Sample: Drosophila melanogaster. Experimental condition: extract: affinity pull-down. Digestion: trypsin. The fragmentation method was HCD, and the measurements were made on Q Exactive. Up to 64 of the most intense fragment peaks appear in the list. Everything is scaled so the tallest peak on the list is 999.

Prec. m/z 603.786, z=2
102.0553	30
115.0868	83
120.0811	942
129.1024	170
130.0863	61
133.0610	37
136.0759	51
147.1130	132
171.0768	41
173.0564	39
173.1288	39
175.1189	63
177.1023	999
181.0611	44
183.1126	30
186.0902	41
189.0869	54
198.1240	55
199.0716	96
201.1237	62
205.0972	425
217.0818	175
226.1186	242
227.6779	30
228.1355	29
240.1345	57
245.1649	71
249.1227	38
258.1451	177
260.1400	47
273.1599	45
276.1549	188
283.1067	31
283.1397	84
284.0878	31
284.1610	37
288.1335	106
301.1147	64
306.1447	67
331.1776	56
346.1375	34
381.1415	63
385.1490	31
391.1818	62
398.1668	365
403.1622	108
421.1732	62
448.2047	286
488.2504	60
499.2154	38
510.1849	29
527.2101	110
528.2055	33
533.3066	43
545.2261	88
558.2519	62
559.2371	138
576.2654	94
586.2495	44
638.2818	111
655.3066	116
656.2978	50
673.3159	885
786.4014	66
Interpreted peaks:
147.11	y1
276.15	y2
391.18	y3
448.20	y4
576.27	y5
673.32	y6
786.40	y7
205.10	b2
306.14	b3
421.17	b4
129.10	y1-H2O
130.09	y1-NH3
258.15	y2-H2O
558.25	y5-H2O
559.24	y5-NH3
655.31	y6-H2O
288.13	b3-H2O
403.16	b4-H2O
177.10	a2
173.06	int(GD)
189.09	int(TD-CO)
198.12	int(PQ-CO)
199.07	int(TD-H2O)
217.08	int(TD)
226.12	int(PQ)
249.12	int(FT)
283.14	int(PQG)
301.11	int(QGD)
398.17	int(PQGD)
527.21	int(PQGDE)
102.06	E immonium
120.08	F immonium
Leading candidate: GFTDIPQGDEK
Probability: 0.99
Other possibilities: none close
Calculated monoisotopic mass: 1205.5564 Da
Intensity explained: 81%
Bond coverage: 9 of 10
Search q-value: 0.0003
Measured neutral mass: 1205.557 Da
Residues whose order the peaks leave open: G1-F2